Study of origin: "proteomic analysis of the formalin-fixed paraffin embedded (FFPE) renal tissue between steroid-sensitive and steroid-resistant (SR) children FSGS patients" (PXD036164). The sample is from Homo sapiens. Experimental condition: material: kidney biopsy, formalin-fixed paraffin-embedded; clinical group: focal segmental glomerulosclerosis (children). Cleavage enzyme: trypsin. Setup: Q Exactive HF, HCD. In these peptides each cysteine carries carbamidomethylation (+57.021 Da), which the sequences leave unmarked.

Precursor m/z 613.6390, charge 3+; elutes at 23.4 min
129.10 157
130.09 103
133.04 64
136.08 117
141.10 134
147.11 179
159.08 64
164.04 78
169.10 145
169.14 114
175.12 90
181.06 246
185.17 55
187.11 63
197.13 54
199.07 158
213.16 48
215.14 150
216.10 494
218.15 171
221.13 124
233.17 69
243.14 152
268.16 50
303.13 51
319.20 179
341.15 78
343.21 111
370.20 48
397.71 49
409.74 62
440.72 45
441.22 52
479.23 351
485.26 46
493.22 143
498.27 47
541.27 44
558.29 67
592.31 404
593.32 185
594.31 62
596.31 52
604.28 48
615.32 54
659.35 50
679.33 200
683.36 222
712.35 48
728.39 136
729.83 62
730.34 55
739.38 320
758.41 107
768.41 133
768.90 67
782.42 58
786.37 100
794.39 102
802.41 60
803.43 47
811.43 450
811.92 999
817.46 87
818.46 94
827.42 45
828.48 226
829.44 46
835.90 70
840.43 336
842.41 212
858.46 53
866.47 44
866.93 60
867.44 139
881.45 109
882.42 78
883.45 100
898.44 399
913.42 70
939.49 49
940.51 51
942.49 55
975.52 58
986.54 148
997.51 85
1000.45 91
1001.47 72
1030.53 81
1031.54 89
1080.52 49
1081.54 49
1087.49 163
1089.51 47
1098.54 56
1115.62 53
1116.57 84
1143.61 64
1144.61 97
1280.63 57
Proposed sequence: APVIFSHSSAYSVCASR
Certainty: highly likely
PTMs: only the fixed ones
Chemical formula: C80H123N23O25S
Monoisotopic mass: 1837.8781 Da
Precursor error: +9.3 ppm
Intensity explained: 13%
Backbone bonds with an ion: 10 of 16
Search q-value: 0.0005
Protein's organism: Homo sapiens
Measured neutral mass: 1837.895 Da
Fragment annotation: 175.12 = y_1, 493.22 = y_4, 679.33 = y_6, 913.42 = y_8, 1000.45 = y_9, 1087.49 = y_10, 729.83 = y_13^2+, 786.37 = y_14^2+, 835.90 = y_15^2+, 169.10 = b_2, 268.16 = b_3, 997.51 = b_10, 141.10 = a_2, 133.04 = C(cam) immonium, 136.08 = Y immonium
Probably co-isolated: SQSVRPGADVTFICTAK, charge 3, m/z 612.99; its peaks: 147.11 = y_1, 216.10 = b_2, 218.15 = y_2, 303.13 = b_3, 319.20 = y_3, 479.23 = y_4, 739.38 = y_6, 840.43 = y_7, 898.44 = b_9